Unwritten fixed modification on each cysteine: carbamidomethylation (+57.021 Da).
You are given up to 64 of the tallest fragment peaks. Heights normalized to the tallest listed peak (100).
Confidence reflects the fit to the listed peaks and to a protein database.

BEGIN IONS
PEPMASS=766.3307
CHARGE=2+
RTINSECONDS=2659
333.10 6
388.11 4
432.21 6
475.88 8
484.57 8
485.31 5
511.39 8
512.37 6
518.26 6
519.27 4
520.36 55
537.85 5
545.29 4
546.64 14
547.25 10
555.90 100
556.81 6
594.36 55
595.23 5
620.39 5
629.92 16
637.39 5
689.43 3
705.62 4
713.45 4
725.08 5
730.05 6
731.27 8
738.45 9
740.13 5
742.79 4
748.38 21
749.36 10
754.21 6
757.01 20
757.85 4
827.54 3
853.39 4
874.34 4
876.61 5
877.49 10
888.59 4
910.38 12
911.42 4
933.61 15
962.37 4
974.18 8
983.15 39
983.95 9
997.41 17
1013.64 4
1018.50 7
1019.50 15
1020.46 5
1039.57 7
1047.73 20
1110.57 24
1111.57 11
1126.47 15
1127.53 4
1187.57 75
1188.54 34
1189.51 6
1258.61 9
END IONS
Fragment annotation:
| m/z | ion |
|---|---|
| 388.11 | b3-H2O |
| 594.36 | a5 |
| 637.39 | y5 |
| 738.45 | y6 |
| 853.39 | y7 |
| 877.49 | b8-H2O |
| 910.38 | y8 |
| 911.42 | y8 M+1 |
| 997.41 | y9 |
| 1126.47 | y10 |
| 1127.53 | y10 M+1 |
Call: EYIESGDTDEAFR
Confidence in the match: 0.90
Runners-up: none close
Chemical formula: C65H94N16O27
Calculated mass: 1530.6474 Da
Cleavages seen: 6 of 12
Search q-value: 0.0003

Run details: Digestion protease: trypsin. The experiment used CID for fragmentation. Expect fragment mass errors of up to 0.5 m/z.